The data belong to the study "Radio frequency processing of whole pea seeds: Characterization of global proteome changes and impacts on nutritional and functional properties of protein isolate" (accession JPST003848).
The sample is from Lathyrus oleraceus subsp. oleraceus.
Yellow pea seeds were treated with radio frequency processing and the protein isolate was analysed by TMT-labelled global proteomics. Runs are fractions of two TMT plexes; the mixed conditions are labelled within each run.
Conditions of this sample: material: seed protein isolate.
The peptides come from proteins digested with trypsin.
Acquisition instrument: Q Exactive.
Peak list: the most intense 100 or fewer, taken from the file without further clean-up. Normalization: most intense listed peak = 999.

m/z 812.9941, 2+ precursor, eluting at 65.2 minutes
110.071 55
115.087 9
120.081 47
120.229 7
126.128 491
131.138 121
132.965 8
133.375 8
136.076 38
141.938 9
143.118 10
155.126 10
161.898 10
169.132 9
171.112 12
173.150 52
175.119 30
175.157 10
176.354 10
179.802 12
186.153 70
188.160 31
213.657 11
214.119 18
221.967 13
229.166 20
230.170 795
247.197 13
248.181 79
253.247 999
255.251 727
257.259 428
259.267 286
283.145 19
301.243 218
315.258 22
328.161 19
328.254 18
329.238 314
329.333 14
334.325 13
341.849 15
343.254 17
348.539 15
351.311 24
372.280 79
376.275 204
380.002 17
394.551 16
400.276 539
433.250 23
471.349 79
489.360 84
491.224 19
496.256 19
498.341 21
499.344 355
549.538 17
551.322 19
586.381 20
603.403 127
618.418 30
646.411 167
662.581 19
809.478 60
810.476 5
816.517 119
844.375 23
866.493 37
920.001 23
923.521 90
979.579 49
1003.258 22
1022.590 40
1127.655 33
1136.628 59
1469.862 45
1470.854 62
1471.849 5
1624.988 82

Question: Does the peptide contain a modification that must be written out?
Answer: Yes, the peptide carries a TMT 6/10/11-plex tag on the N-terminus and a TMT 6/10/11-plex tag on K11.

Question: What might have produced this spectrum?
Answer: [+229.1629]-VAVFYGGVNIK[+229.1629]
P(correct): 99%
Also possible: -

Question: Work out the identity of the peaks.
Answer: 376.28: y1; 489.36: y2; 603.40: y3; 816.52: y6; 979.58: y7; 329.24: b1; 400.28: b2; 499.34: b3; 646.41: b4; 809.48: b5; 866.49: b6; 923.52: b7; 1022.59: b8; 1136.63: b9; 586.38: y3-NH3; 301.24: a1; 372.28: a2; 471.35: a3; 618.42: a4; 1624.99: prec; 214.12: int. GGV; 328.16: int. GGVN; 120.08: imm F; 136.08: imm Y; 230.17: intact tag; 126.13: reporter; 131.14: reporter; 810.48: b5 isotope

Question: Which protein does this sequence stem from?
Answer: RNA helicase (KIW84_077044, A0A9D4VYH1, Pisum sativum), residues 236 to 246; the same sequence is also encoded elsewhere (other genes: 2).

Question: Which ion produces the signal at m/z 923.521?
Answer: The ion b7 accounts for m/z 923.521: the first 7 residues (VAVFYGG), charge 1+.

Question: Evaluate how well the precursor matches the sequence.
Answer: Calc. m/z 812.9950, error -1.1 ppm.